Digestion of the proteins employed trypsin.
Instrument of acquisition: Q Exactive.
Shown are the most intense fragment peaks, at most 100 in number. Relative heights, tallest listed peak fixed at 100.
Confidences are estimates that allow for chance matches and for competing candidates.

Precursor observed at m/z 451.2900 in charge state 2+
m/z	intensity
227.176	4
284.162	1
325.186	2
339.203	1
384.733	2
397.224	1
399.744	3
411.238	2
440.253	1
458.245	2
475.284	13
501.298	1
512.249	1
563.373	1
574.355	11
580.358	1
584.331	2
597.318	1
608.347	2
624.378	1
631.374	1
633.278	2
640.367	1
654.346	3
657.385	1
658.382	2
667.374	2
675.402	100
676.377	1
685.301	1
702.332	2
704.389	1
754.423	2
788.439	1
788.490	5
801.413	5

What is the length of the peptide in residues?
Number of residues: 8.

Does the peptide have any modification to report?
No, none to report.

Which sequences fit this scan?
LITVNTIK
Est. probability: 0.98

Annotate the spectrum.
  675.402 y6
  475.284 y4
  574.355 y5
  788.490 y7
  227.176 b2
  658.382 y6-17
  624.378 b6-18
  657.385 y6-18

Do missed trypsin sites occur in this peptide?
The peptide contains none.